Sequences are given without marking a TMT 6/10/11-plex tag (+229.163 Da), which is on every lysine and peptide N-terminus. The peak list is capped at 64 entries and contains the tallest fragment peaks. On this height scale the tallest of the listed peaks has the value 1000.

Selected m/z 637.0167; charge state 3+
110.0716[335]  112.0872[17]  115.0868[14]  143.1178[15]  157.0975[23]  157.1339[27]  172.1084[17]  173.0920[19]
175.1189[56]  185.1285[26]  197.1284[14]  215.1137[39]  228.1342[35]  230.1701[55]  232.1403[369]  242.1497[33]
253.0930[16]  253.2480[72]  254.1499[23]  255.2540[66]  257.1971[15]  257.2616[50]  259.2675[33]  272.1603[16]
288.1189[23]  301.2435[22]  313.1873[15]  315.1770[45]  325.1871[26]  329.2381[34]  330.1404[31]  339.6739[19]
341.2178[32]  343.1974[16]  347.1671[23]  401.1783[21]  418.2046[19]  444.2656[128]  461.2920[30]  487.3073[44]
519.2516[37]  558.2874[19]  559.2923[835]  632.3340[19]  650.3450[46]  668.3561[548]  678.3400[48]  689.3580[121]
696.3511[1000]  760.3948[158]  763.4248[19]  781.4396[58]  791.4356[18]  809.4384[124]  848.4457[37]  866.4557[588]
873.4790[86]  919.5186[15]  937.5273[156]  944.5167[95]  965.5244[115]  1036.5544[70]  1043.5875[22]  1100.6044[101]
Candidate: VDDHIGVAIAGLTADGR
Reliability: high, 99%
Alternatives: none
Elemental formula: C79[13C]4H138N23[15N]O27 | Mass error: +0.8 ppm | Protein: Proteasome subunit alpha type-6 (KIW84_060180, A0A9D4W288) | Location: 96-112 | Protein's organism: Pisum sativum
Peak labels: immonium H at 110.0716, immonium R-NH3 at 112.0872, GV internal at 157.0975, AI-CO internal at 157.1339, TA internal at 173.0920, y1+ at 175.1189, AI internal at 185.1285, y2-NH3+ at 215.1137, GVA internal at 228.1342, intact tag at 230.1701, y2+ at 232.1403, IAG internal at 242.1497, DH internal at 253.0930, GLT-H2O internal at 254.1499, GLT internal at 272.1603, TAD internal at 288.1189, a1+ at 301.2435, AIAG internal at 313.1873, b1+ at 329.2381, y3-NH3+ at 330.1404, b4-H2O++ at 339.6739, IGVA internal at 341.2178, AGLT internal at 343.1974, y3+ at 347.1671, y4-NH3+ at 401.1783, y4+ at 418.2046, b2+ at 444.2656, y5+ at 519.2516, b3+ at 559.2923, y6+ at 632.3340, a4+ at 668.3561, b4-H2O+ at 678.3400, y7+ at 689.3580, b4+ at 696.3511, y8+ at 760.3948, a5+ at 781.4396, b5+ at 809.4384, b6-H2O+ at 848.4457, b6+ at 866.4557, y9+ at 873.4790, a7+ at 937.5273, y10+ at 944.5167, b7+ at 965.5244, b8+ at 1036.5544, y11+ at 1043.5875, y12+ at 1100.6044

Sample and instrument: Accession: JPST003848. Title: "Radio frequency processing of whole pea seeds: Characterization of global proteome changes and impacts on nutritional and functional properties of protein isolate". The sample under study is from Lathyrus oleraceus subsp. oleraceus. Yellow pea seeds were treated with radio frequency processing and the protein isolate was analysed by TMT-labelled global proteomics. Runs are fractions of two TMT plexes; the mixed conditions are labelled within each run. Sample conditions: material: seed protein isolate. The digesting enzyme was trypsin. Mass spectrometer: Q Exactive.